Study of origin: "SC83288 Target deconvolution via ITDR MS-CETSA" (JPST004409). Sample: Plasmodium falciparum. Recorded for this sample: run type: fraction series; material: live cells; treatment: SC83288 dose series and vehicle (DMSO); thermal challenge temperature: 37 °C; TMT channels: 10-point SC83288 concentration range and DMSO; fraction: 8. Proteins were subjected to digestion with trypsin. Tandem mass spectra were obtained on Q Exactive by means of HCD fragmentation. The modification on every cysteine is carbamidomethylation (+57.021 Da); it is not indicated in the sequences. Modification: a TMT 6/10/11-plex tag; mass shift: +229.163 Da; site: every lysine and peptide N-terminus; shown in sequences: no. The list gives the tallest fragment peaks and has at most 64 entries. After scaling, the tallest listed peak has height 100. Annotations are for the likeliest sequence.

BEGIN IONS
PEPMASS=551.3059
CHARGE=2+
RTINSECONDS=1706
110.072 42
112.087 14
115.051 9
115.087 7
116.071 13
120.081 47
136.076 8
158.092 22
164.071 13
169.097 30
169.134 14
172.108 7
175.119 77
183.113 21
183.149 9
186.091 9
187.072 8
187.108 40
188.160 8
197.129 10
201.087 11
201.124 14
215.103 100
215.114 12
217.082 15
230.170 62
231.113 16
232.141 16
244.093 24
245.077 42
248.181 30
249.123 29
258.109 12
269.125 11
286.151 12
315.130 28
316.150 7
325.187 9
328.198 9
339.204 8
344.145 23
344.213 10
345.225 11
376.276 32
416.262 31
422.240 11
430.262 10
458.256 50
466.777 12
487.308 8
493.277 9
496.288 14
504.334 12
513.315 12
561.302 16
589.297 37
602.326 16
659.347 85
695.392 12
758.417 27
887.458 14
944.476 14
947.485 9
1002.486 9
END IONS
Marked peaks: 175.12 y1 +R; 416.26 y3 +LQ; 513.32 y4 +P; 344.21 b1 +N; 458.26 b2 +N; 589.30 b3 +M; 158.09 y1-NH3; 286.15 y2-NH3; 496.29 y4-NH3; 430.26 a2; 561.30 a3; 339.20 int. PLQ; 112.09 Imm-R-NH3; 230.17 cleaved tag
Peptide matches:
1. NNMPLQR	90%
Mods: only the fixed ones
Molecular formula: C43[13C]4H81N14[15N]O13S
Theoretical neutral mass: 1100.5964 Da
Error: +0.8 ppm
Share of listed intensity explained: 28%
Bonds covered: 5 of 6
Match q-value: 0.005
From protein: Rhoptry-associated leucine zipper-like protein 1 (ralp1, A0A193PDH1)
Measured neutral mass: 1100.597 Da
Residues whose order the peaks leave open: L5-Q6